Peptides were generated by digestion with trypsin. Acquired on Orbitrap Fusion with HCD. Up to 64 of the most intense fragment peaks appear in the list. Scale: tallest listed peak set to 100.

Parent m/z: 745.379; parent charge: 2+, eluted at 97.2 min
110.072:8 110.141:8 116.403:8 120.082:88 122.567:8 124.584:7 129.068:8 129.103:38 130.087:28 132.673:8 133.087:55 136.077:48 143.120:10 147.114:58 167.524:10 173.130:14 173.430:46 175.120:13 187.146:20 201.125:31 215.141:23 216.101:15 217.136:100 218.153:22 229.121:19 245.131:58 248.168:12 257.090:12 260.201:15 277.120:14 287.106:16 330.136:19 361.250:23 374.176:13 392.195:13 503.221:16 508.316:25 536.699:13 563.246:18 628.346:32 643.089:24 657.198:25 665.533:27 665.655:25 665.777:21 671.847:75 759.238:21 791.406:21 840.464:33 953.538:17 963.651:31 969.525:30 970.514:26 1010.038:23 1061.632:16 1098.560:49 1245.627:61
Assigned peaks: y1 (147.114) | y2 (260.201) | y3 (361.250) | y4 (508.316) | y7 (840.464) | y8 (969.525) | y9 (1098.560) | y10 (1245.627) | y11^2 (671.847) | b2 (245.131) | b3 (392.195) | y1-H2O (129.103) | y1-NH3 (130.087) | b4-H2O (503.221) | a2 (217.136) | internal TI-CO (187.146) | internal TI (215.141) | internal FE (277.120) | internal PFE (374.176) | imm(F) (120.082)
Possible identities:
1) FPFEEGQFFTIK (0.99)
Elemental formula: C74H100N14O19 | Calculated monoisotopic mass: 1488.7289 Da | Intensity explained: 51% | Bonds covered: 9 of 11 | Neutral mass: 1488.743 Da